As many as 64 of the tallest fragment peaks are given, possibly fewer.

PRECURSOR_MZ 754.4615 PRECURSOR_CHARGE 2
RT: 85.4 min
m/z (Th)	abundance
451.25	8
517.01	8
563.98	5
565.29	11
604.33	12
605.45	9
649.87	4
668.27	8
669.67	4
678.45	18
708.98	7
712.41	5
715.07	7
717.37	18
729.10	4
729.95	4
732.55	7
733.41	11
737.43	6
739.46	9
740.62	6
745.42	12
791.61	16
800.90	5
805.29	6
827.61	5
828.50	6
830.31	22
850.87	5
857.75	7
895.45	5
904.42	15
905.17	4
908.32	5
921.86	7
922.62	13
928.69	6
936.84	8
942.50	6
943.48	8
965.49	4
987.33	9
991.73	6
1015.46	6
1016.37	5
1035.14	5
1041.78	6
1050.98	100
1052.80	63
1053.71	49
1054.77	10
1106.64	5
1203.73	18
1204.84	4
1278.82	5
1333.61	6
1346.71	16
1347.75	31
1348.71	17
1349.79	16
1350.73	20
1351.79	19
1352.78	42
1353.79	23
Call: [TMTpro]-PYLLISTQIR (99%)
Modified residues: a TMTpro tag on the N-terminus
Calculated monoisotopic mass: 1506.9095 Da
Protein: GTP cyclohydrolase 1 feedback regulatory protein (Gchfr, P99025)
Residues: 2-11
Order not shown by the fragments: T7-I9
Identified fragments: 565.29 -> b2; 604.33 -> y5; 678.45 -> b3; 717.37 -> y6; 745.42 -> p-H2O²⁺; 791.61 -> b4; 830.31 -> y7; 904.42 -> b5; 943.48 -> y8; 991.73 -> b6; 1106.64 -> y9; 1203.73 -> b8-NH3; 1204.84 -> b8-NH3 isotope; 1333.61 -> b9

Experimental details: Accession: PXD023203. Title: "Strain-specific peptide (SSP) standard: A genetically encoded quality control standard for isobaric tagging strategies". This one is from Mus musculus. The sample: material: liver; mixed channels: liver from 8 mouse strains (129S1/SvImJ, A/J, C57BL/6J, CAST/EiJ, NOD/ShiLtJ, NZO/HlLtJ, PWK/PhJ, WSB/EiJ). Enzymatic digestion was performed using trypsin. Fragmentation was carried out by CID, with Orbitrap Eclipse as the instrument. Low-resolution MS/MS; allow 0.5 m/z on fragment masses.